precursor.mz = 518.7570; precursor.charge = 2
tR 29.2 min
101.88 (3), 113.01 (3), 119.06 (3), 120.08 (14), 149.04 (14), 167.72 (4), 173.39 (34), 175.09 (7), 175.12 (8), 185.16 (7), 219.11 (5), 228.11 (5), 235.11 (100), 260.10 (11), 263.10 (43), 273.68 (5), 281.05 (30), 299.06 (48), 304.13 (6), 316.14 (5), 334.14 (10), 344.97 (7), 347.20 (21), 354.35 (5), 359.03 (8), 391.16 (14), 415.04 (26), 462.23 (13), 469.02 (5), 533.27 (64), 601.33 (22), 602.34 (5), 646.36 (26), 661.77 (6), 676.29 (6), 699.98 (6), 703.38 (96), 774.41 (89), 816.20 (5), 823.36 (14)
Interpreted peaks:
y1+	175.12
y3+	347.20
y4+	462.23
y5+	533.27
y6+	646.36
y7+	703.38
y8+	774.41
b2+	263.10
b3+	334.14
b4+	391.16
a2+	235.11
FA internal	219.11
imm F	120.08
Matches:
- DFAGLADTAR (99%)
PTMs: none | Formula: C44H69N13O16 | Calculated mass: 1035.4985 Da | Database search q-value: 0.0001 | Protein's organism: Ferrimicrobium acidiphilum | Neutral mass: 1035.499 Da | Residues whose order the peaks leave open: D1-F2, T8-A9

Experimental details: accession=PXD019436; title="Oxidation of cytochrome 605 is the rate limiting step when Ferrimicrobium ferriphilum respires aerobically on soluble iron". The biological material was derived from Ferrimicrobium acidiphilum DSM 19497. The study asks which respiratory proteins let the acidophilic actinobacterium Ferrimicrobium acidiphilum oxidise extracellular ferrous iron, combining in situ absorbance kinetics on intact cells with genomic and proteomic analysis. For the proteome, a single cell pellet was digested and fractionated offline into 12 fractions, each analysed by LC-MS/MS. Experimental condition: run type: fraction series; strain: DSM 19497; material: cells; fraction: basic reverse phase fraction 06. The protease here was trypsin. Mass spectrometer: Orbitrap Fusion. Fragmentation method: HCD.